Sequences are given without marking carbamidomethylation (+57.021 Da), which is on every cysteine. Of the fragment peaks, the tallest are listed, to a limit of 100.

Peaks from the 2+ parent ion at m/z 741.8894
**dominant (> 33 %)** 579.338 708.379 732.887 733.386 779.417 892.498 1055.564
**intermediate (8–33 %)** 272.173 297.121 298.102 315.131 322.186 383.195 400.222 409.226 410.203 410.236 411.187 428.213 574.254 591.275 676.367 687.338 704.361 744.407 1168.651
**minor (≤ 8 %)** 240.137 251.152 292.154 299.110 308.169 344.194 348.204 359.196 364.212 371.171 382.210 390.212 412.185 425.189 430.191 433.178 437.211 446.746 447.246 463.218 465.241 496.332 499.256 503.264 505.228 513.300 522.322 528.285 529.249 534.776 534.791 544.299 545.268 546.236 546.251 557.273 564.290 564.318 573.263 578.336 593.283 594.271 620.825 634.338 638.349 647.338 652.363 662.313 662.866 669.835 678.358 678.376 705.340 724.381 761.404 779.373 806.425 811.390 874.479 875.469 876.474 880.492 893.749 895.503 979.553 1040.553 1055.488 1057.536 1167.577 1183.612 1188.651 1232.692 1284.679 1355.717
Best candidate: QADLYIAEGLHPR (confidence 99%)
Error: +1.1 ppm
Matched intensity: 69%
Observed mass: 1481.764 Da
Residues the ladder does not order: Q1-D3, P12-R13
Fragment ions:
779.417,y7
733.386,precursor-NH3++
1055.564,y9
732.887,precursor-H2O++
892.498,y8
708.379,y6
579.338,y5
411.187,b4-NH3
591.275,b5
428.213,b4
574.254,b5-NH3
687.338,b6-NH3
315.131,b3
409.226,y3
297.121,b3-H2O
272.173,y2
676.367,a6
704.361,b6
298.102,b3-NH3
410.203,b4-H2O
400.222,a4
1168.651,y10
522.322,y4
528.285,y9++
761.404,y7-H2O
463.218,internal ADLY
573.263,b5-H2O
874.479,y8-H2O
390.212,y7++
876.474,y8-NH3 iso1
251.152,internal LH
1057.536,b10-NH3
875.469,y8-NH3
348.204,internal LHP

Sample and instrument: Origin (species): Adineta vaga. Experimental condition: material: whole animal soluble protein extract. Protease: trypsin. Acquisition was done on timsTOF Pro.